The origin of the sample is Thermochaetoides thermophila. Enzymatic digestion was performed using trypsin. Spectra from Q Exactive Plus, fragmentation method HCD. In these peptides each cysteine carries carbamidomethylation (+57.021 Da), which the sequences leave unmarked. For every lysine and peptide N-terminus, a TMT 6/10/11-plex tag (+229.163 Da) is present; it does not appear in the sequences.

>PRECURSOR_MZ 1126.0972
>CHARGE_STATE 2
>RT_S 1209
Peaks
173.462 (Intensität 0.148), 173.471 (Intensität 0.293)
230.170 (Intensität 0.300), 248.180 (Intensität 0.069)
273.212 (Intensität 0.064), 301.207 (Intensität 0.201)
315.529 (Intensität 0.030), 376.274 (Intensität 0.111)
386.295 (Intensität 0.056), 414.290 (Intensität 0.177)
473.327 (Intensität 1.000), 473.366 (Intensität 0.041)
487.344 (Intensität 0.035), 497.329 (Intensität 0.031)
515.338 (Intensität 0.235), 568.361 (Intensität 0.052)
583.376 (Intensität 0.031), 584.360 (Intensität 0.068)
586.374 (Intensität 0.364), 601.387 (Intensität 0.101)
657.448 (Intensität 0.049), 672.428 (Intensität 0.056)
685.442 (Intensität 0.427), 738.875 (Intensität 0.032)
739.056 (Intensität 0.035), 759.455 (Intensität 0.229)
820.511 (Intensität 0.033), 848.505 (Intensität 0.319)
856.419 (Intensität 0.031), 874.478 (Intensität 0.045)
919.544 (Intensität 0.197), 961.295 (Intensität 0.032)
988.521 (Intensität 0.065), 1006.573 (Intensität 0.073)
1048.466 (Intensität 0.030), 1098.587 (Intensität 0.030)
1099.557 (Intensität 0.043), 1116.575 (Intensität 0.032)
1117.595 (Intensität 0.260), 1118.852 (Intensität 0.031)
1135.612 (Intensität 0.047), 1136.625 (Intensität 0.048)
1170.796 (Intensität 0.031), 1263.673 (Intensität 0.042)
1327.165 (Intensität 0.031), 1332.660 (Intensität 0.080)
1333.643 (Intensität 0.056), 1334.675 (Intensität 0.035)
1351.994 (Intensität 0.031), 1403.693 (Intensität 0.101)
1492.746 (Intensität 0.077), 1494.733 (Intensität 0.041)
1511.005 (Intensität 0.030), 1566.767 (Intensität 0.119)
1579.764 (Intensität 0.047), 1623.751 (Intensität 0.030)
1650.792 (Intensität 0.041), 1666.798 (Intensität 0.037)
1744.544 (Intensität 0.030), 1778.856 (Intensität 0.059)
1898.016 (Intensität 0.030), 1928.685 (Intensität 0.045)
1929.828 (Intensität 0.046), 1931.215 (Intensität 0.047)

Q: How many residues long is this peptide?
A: Residues: 17.

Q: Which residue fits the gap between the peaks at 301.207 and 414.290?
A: gap=113.083; residue=leucine or isoleucine (L/I); residue mass=113.084

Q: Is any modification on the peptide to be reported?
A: Nope.

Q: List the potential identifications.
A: ALTAVYASEQNDSAQPK [near certain]

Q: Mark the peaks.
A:
cleaved tag	230.170
a(1)	273.212
b(1)	301.207
y(1)	376.274
a(2)	386.295
b(2)	414.290
y(2)	473.327
a(3)	487.344
b(3)-H2O	497.329
b(3)	515.338
b(4)-H2O	568.361
y(3)-H2O	583.376
y(3)-NH3	584.360
b(4)	586.374
y(3)	601.387
a(5)	657.448
y(4)	672.428
b(5)	685.442
y(5)	759.455
a(6)	820.511
b(6)	848.505
y(6)	874.478
b(7)	919.544
y(7)	988.521
b(8)	1006.573
y(8)-NH3	1099.557
y(8)	1116.575
p-NH3²⁺	1117.595
b(9)	1135.612
b(9) isotope	1136.625
b(10)	1263.673
y(10)	1332.660
y(11)	1403.693
b(12)	1492.746
y(12)	1566.767
b(13)	1579.764
b(14)	1650.792
b(15)	1778.856